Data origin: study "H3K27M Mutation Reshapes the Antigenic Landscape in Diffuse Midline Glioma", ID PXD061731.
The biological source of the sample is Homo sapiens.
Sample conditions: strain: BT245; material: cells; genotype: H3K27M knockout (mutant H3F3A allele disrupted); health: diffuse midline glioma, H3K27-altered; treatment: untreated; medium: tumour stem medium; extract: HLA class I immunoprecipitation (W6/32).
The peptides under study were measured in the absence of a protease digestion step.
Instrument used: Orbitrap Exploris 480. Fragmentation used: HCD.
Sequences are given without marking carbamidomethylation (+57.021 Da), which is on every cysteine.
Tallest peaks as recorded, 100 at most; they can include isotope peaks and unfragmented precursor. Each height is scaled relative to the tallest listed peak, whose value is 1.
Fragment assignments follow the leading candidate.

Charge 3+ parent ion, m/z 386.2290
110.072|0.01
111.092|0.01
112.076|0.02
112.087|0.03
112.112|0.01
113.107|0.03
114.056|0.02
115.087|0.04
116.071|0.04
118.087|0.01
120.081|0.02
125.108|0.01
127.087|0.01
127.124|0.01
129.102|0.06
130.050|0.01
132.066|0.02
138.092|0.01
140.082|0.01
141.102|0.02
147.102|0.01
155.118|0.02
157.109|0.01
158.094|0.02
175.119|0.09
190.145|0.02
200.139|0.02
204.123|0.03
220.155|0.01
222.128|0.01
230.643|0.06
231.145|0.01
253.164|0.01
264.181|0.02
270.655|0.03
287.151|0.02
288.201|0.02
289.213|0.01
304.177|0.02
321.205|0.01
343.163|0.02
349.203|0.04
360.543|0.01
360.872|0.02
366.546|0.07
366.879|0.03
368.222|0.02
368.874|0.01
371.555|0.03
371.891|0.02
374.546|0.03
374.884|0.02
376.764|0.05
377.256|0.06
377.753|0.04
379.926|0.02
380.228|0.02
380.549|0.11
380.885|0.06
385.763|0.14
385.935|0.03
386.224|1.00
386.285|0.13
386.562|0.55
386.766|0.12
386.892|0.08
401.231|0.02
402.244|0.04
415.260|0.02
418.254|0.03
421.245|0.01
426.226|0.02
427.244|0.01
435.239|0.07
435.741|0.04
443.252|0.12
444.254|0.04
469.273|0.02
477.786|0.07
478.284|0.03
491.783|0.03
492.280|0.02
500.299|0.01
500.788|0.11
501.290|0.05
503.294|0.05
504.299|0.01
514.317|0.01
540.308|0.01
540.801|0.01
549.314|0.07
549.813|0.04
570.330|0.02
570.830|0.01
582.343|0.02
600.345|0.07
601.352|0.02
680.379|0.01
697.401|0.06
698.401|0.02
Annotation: 112.087 (imm(R-NH3)), 120.081 (imm(F)), 157.109 (y1-H2O), 158.094 (y1-NH3), 175.119 (y1), 222.128 (b3-NH3^2), 230.643 (b3^2), 231.145 (b3^2+i), 270.655 (b4-NH3^2), 287.151 (b2-NH3), 288.201 (y2), 304.177 (b2), 349.203 (y6^2), 380.228 (precursor-H2O^3), 380.549 (precursor-NH3^3), 380.885 (precursor-NH3^3+i), 401.231 (int FRP), 402.244 (y3), 435.239 (b7^2), 435.741 (b7^2+i), 443.252 (b3-NH3), 444.254 (b3-NH3+i), 491.783 (b8^2), 500.788 (y8^2), 501.290 (y8^2+i), 503.294 (y4), 504.299 (y4+i), 540.308 (b4-NH3), 600.345 (y5), 601.352 (y5+i), 680.379 (y6-NH3), 697.401 (y6), 698.401 (y6+i)
First choice: RFRPPTNLR
Certainty: confident, 99%
Modified residues: none
Monoisotopic mass: 1155.6625 Da
Precursor error: +2.3 ppm
Intensity explained: 28%
Bond coverage: 8 of 8
Organism: Homo sapiens
Stretches of unproven order: none